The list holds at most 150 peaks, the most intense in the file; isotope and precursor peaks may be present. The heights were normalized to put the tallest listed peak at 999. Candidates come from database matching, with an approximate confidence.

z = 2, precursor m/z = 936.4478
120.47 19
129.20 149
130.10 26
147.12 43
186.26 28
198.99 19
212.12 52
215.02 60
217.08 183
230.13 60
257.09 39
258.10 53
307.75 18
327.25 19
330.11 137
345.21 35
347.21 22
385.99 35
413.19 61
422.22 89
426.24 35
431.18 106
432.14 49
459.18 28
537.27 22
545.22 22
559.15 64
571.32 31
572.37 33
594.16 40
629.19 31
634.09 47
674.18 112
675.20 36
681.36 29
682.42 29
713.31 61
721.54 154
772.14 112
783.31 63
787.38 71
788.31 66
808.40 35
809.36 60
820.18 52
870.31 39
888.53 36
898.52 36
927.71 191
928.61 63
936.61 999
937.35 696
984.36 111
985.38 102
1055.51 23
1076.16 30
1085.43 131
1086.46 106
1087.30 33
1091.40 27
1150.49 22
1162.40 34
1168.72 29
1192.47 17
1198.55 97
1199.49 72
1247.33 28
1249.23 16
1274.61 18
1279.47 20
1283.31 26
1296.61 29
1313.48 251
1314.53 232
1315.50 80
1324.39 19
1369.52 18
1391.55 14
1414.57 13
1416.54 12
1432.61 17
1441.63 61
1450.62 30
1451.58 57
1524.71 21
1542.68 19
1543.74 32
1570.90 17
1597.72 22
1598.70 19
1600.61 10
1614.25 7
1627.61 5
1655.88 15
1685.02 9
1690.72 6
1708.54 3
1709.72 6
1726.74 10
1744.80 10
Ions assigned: y1 at 147.12, y3 at 422.22, y4 at 537.27, y5 at 594.16, y6 at 681.36, y9 at 984.36, y10 at 1085.43, y11 at 1198.55, y12 at 1313.48, y13 at 1441.63, y13^2 at 721.54, y14 at 1542.68, y14^2 at 772.14, y15 at 1655.88, b2 at 217.08, b3 at 330.11, b4 at 431.18, b5 at 559.15, b6 at 674.18, b7 at 787.38, b8 at 888.53, b14 at 1450.62, b15 at 1597.72, y2-H2O at 257.09, y2-NH3 at 258.10, y12-NH3 at 1296.61, y14-H2O at 1524.71, b2-H2O at 198.99, b4-H2O at 413.19, b14-H2O at 1432.61, y1-H2O or y2-H2O^2 at 129.20, precursor-H2O^2 at 927.71, b6 isotope at 675.20, y10 isotope at 1086.46, y11 isotope at 1199.49, y12 isotope at 1314.53, b15 isotope at 1598.70
Potential peptides:
- SELTKDLTSDTSGDFQK (confidence 99%)
Modifications: none
Theoretical neutral mass: 1870.8796 Da
Error: +0.8 ppm
Explained intensity: 45%
Precursor neutral mass: 1870.881 Da

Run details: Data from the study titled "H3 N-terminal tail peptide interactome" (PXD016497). The sample derives from Xenopus laevis. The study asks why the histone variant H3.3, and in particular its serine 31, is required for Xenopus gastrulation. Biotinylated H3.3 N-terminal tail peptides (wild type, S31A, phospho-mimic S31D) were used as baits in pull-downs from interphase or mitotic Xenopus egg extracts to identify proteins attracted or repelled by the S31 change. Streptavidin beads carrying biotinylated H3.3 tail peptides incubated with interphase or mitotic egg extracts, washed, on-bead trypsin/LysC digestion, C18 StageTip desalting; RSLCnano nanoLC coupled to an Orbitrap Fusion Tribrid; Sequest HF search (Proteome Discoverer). The sample: material: egg extract; extract: biotinylated H3.3 N-terminal tail peptide pull-down, streptavidin beads. Proteolytic enzyme: trypsin. Spectra were acquired by HCD fragmentation. MS2 resolution: low (0.5 m/z tolerance).